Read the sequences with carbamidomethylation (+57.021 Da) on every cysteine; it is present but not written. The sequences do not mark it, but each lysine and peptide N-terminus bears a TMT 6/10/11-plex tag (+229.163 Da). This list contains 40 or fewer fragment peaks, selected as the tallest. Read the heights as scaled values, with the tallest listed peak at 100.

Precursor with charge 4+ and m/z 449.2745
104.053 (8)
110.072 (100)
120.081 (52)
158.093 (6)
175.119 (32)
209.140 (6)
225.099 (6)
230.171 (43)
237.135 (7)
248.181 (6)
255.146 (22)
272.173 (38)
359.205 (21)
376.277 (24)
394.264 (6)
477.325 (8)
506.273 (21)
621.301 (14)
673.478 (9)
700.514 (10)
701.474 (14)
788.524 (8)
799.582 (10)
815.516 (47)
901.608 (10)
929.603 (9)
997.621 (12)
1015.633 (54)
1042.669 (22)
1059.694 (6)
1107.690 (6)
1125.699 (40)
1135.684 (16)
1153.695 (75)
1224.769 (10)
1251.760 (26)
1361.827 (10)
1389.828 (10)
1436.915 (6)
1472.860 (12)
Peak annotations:
y1: 376.277
y2: 477.325
b2: 700.514
b3: 799.582
b5: 1042.669
b6-NH3: 1153.695
immonium M: 104.053
intact tag: 230.171
Rank 1: LKVQDQM(ox)TK
Probability correct: 99%
Runners-up: none found
Intensity explained: 24% | From protein: Nucleoporin p54 (NUP54, Q7Z3B4) | Position in protein: 337-345 | Order taken from the database: L1-K2, Q4-D5, Q6-M7

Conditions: Sample organism: Homo sapiens. Recorded for this sample: strain: iPSC line with NKX2-1 GFP and SFTPC tdTomato reporters; material: iPSC-derived alveolar epithelial type 2 cells; genotype: doxycycline-inducible KRAS G12D in AAVS1; extract: whole proteome; tmt mix: doxycycline vs vehicle. Protease: trypsin. Tandem mass spectra were obtained on Q Exactive HF-X. Note that fragments of known charge are reported as if singly charged.